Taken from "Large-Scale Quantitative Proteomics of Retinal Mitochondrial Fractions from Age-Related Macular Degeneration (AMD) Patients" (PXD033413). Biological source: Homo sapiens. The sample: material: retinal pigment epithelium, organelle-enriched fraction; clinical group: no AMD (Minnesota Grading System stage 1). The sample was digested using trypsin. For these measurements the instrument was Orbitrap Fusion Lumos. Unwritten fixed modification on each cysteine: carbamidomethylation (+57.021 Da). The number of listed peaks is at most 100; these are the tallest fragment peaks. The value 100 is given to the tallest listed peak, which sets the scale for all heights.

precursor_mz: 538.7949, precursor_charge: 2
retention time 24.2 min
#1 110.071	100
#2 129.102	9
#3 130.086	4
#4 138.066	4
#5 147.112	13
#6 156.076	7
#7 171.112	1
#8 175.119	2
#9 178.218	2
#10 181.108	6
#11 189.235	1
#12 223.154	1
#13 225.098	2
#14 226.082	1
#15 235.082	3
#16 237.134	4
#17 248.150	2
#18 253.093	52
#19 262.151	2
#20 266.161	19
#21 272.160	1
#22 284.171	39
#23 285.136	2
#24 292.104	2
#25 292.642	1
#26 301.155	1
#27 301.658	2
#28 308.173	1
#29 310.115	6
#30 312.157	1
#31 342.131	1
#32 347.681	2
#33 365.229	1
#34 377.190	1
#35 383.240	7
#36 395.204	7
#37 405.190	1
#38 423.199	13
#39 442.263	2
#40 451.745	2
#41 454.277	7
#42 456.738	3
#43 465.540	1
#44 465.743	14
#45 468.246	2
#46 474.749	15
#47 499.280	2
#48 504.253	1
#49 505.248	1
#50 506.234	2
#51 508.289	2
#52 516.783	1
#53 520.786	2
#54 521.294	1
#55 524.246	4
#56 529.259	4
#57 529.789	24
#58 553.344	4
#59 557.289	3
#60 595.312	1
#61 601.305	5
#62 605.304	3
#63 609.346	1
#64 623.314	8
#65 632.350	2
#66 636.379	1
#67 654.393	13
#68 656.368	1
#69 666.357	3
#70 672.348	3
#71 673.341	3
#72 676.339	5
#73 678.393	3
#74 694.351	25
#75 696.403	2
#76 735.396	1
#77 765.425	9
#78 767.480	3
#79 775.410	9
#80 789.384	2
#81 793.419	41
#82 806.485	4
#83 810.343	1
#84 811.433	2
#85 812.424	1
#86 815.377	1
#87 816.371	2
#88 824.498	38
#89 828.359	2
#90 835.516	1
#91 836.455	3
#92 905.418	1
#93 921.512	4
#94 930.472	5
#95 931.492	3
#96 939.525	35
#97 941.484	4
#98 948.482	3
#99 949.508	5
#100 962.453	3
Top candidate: HDGITVAVHK [almost certain]
Mods: none
Elemental formula: C47H77N15O14
Error: -2.0 ppm
Matched intensity: 81%
Bonds covered: 9 of 9
Taxon: Homo sapiens
Precursor neutral mass: 1075.575 Da
Stretches of unproven order: none
Peak labels: 110.07 H immonium; 129.10 y1-H2O; 130.09 y1-NH3; 147.11 y1; 171.11 int(GI); 225.10 a2; 235.08 b2-H2O; 237.13 int(VH); 253.09 b2; 266.16 y2-H2O; 272.16 int(GIT); 284.17 y2; 292.10 b3-H2O; 308.17 int(AVH); 310.12 b3; 312.16 b6++; 347.68 b7++; 365.23 y3-H2O; 383.24 y3; 395.20 a4; 405.19 b4-H2O; 423.20 b4; 454.28 y4; 456.74 b9-H2O++; 465.74 b9++; 506.23 b5-H2O; 524.25 b5; 529.79 parent-H2O++; 553.34 y5; 605.30 b6-H2O; 623.31 b6; 636.38 y6-H2O; 654.39 y6; 666.36 a7; 676.34 b7-H2O; 694.35 b7; 765.43 a8; 767.48 y7; 775.41 b8-H2O; 793.42 b8; 806.49 y8-H2O; 824.50 y8; 921.51 y9-H2O; 930.47 b9; 939.53 y9